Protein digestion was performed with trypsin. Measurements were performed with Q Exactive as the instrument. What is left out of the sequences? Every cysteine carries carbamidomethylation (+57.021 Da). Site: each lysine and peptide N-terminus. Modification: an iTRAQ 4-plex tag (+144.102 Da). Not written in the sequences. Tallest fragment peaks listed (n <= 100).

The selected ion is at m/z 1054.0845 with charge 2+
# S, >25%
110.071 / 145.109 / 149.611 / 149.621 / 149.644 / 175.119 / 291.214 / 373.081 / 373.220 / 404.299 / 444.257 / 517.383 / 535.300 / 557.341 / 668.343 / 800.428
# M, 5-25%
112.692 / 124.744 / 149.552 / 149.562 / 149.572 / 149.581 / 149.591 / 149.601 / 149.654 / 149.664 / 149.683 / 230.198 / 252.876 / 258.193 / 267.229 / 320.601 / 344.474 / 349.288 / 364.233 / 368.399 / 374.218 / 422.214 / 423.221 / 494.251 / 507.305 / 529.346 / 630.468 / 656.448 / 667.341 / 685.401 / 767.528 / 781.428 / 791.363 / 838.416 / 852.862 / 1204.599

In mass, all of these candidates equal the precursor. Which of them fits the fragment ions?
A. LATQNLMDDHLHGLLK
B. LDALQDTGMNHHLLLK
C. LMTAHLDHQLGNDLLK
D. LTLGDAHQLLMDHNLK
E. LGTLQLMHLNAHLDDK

Option B: LDALQDTGMNHHLLLK.

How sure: 99%
Assigned peaks: y1 (291.214), y2 (404.299), y3 (517.383), y4 (630.468), y5 (767.528), b1 (258.193), b2 (373.220), b3 (444.257), b4 (557.341), b5 (685.401), b6 (800.428), a1 (230.198), a4 (529.346), HLL internal (364.233), immonium H (110.071), intact tag (145.109)